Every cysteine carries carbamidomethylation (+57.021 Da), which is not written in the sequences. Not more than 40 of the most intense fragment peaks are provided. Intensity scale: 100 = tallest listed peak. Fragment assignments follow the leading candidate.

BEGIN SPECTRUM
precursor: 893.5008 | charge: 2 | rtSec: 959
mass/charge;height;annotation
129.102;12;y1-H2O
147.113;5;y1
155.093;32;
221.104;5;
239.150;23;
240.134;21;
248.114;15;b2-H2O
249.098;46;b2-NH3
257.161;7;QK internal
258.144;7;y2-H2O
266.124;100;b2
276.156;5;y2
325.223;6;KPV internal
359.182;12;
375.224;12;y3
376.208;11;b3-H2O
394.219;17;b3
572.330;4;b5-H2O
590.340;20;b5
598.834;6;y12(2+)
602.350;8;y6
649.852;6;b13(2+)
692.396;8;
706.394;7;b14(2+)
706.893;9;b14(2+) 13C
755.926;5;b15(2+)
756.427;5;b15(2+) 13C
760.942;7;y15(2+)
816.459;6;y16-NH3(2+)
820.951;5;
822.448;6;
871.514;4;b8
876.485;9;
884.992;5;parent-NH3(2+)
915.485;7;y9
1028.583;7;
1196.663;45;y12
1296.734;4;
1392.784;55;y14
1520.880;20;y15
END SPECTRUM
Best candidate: HQKPVPALGQQGGIVEK
Confidence in the match: confident
Mods: none
Formula: C79H132N24O23
Monoisotopic mass: 1784.9897 Da
Matched intensity: 78%
Cleavages seen: 9 of 16
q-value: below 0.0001
Observed mass: 1784.987 Da
Order taken from the database: H1-Q2, P4-V5, P6-L8, G9-Q11

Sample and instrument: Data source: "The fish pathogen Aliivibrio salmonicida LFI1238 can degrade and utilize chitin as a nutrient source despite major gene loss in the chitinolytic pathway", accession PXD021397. Biological source: Aliivibrio salmonicida LFI1238. Experimental condition: strain: LFI1238; medium: minimal medium with 1% beta-chitin as sole carbon source; time: mid-exponential phase. Protease for the digest: trypsin. The mass spectrometer used was Q Exactive, with HCD as the fragmentation method.